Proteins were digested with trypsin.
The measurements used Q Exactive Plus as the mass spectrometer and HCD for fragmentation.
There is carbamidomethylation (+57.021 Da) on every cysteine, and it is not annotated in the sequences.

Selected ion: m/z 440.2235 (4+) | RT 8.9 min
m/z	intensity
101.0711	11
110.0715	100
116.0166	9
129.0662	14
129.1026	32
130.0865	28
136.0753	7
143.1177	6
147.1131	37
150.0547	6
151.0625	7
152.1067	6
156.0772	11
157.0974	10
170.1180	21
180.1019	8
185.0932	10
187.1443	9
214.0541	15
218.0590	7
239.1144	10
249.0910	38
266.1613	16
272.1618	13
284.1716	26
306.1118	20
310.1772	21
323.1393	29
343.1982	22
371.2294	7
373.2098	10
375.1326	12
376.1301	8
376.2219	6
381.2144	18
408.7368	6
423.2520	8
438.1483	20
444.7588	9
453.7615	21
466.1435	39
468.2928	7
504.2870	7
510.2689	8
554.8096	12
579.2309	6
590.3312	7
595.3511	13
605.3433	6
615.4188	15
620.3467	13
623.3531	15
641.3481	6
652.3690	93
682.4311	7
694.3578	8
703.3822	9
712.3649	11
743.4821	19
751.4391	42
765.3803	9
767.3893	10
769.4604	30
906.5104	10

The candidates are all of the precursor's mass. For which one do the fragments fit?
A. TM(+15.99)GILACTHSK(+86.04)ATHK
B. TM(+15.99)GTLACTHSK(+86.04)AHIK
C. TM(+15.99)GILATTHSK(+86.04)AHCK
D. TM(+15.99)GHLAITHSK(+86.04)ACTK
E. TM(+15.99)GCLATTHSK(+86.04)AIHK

E, sequence TM(+15.99)GCLATTHSK(+86.04)AIHK. Matched fragment ions of the b and y series: 4 for A, 9 for B, 3 for C, 3 for D and 14 for E.

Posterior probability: 90%
Fragment ions:
- 110.0715: Imm-H
- 751.4391: y6-H2O
- 466.1435: b4
- 249.0910: b2
- 147.1131: y1
- 129.1026: y1-H2O
- 769.4604: y6
- 130.0865: y1-NH3
- 284.1716: y2
- 453.7615: y7++
- 438.1483: a4
- 306.1118: b3
- 266.1613: y2-H2O
- 554.8096: y9++
- 239.1144: internal TH
- 373.2098: internal SK(+86.04)A
- 906.5104: y7
- 185.0932: b2-CH4SO
- 444.7588: y7-H2O++
- 510.2689: internal HSK(+86.04)A
- 468.2928: y4
- 504.2870: y8++
- 590.3312: y10++
- 218.0590: internal GC
- 682.4311: y5
- 376.2219: y6-H2O++
- 579.2309: b5